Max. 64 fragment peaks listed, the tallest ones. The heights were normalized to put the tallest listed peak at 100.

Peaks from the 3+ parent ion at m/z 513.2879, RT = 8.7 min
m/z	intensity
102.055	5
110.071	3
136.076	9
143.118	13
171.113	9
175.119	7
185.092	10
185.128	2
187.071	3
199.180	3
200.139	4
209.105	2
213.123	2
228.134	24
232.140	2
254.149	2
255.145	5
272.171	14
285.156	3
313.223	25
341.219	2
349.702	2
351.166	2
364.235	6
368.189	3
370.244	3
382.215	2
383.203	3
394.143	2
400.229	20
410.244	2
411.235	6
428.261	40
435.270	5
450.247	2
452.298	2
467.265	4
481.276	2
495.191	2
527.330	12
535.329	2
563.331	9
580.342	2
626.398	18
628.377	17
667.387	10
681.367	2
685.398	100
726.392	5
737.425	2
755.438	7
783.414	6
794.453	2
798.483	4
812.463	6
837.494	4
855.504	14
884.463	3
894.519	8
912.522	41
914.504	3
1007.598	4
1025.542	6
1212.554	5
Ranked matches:
1) LLHAQYGELIQPR - 99%
Modifications: none; Molecular formula: C70H112N20O19; Theoretical neutral mass: 1536.8413 Da; Mass error: +0.4 ppm; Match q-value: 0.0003; Order not fixed by the main ion series: L1-H3
Peak labels: 102.055 is imm(E), 110.071 is imm(H), 136.076 is imm(Y), 175.119 is y1, 199.180 is a2, 255.145 is y2-NH3, 272.171 is y2, 364.235 is b3, 383.203 is y3-NH3, 400.229 is y3, 435.270 is b4, 450.247 is internal LHAQ, 563.331 is b5, 626.398 is y5, 726.392 is b6, 737.425 is y6-H2O, 755.438 is y6, 783.414 is b7, 794.453 is y7-H2O, 812.463 is y7, 1025.542 is b9

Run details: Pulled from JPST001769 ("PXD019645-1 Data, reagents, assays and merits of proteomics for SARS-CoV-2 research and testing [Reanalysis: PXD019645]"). Protein digestion was performed with trypsin. Measured on Orbitrap Fusion Lumos.